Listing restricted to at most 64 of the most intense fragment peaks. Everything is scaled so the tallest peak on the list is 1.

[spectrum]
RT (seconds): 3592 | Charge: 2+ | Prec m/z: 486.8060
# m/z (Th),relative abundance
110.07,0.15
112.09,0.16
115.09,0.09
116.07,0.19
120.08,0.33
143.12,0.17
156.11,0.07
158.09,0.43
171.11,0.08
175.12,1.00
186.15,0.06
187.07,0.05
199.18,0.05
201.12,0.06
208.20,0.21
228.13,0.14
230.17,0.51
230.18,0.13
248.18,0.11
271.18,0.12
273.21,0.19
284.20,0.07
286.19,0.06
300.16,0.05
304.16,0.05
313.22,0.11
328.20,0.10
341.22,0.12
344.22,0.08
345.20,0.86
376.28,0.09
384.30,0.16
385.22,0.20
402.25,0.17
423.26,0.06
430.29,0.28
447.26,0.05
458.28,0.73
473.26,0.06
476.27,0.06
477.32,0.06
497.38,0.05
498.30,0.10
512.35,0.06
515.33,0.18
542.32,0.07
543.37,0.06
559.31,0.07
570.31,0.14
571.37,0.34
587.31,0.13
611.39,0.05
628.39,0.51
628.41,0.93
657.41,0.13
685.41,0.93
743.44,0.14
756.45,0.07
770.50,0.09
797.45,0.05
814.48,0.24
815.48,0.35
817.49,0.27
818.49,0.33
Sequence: [TMT6plex]-DILGGIR (confidence 0.70); else [TMT6plex]-DILGGLR (confidence 0.30)
The I/L forms fit the peaks equally well.
Measured neutral mass: 971.597 Da
Fragment annotation for the first candidate: {"175.12": "y1", "402.25": "y4", "515.33": "y5", "628.41": "y6", "345.20": "b1", "458.28": "b2", "571.37": "b3", "628.39": "b4", "685.41": "b5", "158.09": "y1-NH3", "271.18": "y2-NH3", "328.20": "y3-NH3", "385.22": "y4-NH3", "498.30": "y5-NH3", "611.39": "y6-NH3", "430.29": "a2", "543.37": "a3", "657.41": "a5", "143.12": "int(LG-CO)", "171.11": "int(LG)", "228.13": "int(LGG)", "284.20": "int(ILG)", "341.22": "int(ILGG)", "112.09": "Imm-R-NH3", "230.17": "cleaved tag"}

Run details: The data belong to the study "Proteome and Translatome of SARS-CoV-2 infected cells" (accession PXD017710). Sampled organism(s): Homo sapiens. Sample details: run type: fraction series; material: cells; fraction: 5. The digest was prepared with trypsin. Acquisition: HCD on Q Exactive HF.